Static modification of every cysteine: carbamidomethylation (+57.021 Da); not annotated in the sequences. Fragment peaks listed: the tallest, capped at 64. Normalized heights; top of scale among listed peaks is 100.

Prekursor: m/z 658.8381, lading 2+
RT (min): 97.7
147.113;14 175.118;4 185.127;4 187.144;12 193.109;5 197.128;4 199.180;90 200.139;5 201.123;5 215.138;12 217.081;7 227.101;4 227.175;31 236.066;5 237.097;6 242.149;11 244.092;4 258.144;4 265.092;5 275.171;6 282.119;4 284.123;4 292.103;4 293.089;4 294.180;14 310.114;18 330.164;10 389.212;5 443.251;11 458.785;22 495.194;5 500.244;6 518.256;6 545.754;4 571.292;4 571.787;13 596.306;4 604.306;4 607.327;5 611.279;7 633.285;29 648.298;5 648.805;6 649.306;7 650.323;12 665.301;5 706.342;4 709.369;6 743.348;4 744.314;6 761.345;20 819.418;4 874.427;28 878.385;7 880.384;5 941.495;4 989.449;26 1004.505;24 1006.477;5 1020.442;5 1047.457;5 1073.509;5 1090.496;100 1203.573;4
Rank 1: LITDLQDQ(deam)NQK 95%
Modified residues: deamidation on Q8
Molecular formula: C55H93N15O22
Theoretical neutral mass: 1315.6620 Da
Error: -0.2 ppm
Protein: Kinesin-1 heavy chain (KIF5B, P33176)
Location: 729-739
Protein's organism: Homo sapiens
Neutral mass: 1315.662 Da
Order not shown by the fragments: none
Ion assignments: 147.11 is y1, 275.17 is y2, 389.21 is y3, 518.26 is y4, 633.29 is y5, 761.35 is y6, 874.43 is y7, 989.45 is y8, 1090.50 is y9, 545.75 is y9(2+), 1203.57 is y10, 227.18 is b2, 443.25 is b4, 258.14 is y2-NH3, 500.24 is y4-H2O, 744.31 is y6-NH3, 199.18 is a2, 650.32 is precursor-NH3(2+), 187.14 is internal IT-CO, 197.13 is internal IT-H2O, 215.14 is internal IT, 217.08 is internal TD, 242.15 is internal LQ, 244.09 is internal QD, 330.16 is internal ITD

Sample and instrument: Source species: Homo sapiens. Enzyme used for proteolysis: trypsin. Fragmentation method: HCD.